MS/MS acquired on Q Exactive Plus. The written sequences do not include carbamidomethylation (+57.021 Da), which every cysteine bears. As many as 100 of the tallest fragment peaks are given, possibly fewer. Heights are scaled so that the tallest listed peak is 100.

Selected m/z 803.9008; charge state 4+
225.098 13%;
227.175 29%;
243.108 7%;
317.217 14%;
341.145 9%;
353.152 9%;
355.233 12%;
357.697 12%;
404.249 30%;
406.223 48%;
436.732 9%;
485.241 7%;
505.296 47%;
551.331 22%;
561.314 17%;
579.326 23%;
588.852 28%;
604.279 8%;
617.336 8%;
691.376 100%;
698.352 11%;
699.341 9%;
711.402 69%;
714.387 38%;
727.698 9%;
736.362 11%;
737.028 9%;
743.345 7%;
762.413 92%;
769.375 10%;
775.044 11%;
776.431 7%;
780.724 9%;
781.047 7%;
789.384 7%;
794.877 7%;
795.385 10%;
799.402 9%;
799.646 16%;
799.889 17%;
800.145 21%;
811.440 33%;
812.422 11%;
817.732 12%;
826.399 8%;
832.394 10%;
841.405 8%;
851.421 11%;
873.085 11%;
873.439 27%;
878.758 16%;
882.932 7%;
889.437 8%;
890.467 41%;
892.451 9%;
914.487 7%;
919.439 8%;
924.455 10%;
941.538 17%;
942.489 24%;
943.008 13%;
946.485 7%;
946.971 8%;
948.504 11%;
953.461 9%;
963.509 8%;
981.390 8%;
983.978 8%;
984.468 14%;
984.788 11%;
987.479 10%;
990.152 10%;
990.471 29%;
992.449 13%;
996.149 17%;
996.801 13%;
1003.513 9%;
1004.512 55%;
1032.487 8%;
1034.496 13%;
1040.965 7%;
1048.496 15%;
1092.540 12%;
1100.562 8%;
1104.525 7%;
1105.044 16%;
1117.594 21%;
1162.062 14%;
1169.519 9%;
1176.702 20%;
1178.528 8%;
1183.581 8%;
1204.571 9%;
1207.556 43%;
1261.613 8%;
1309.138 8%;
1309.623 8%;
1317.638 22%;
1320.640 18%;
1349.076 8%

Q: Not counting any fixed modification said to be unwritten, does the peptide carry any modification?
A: No reportable modification.

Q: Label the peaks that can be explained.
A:
317.22,y3
404.25,y4
505.30,y5
691.38,y6
762.41,y7
890.47,y8
1004.51,y9
1117.59,y10
882.93,y15++
946.97,y16++
1003.51,y17++
1317.64,y23++
878.76,y23+++
924.46,y24+++
953.46,y25+++
996.15,y26+++
227.18,b2
355.23,b3
579.33,b5
892.45,b8
1092.54,b10
1207.56,b11
604.28,b11++
1320.64,b12
789.38,b14++
983.98,b17++
1048.50,b18++
699.34,b18+++
1105.04,b19++
737.03,b19+++
1162.06,b20++
775.04,b20+++
817.73,b21+++
1261.61,b22++
841.41,b22+++
873.44,y8-NH3
436.73,y8-H2O++
987.48,y9-NH3
1100.56,y10-NH3
1309.14,y23-NH3++
561.31,b5-H2O
551.33,a5
799.40,p-H2O++++
799.65,p-NH3++++
225.10,SH internal
243.11,NQ internal
353.15,QSH internal
485.24,ELNQ internal
799.89,p-NH3++++ 13C
800.15,p-NH3++++ 13C2
984.47,b17++ 13C
1309.62,y23-NH3++ 13C

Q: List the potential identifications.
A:
  LIQSHPESAEDLKEKCTELNQAWTSLGK: 0.99

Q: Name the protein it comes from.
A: Spectrin alpha chain, non-erythrocytic 1 (Sptan1, P16546), residues 1299 to 1326.

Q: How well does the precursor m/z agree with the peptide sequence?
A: The deviation from the calculated m/z of 803.9028 is -2.4 ppm.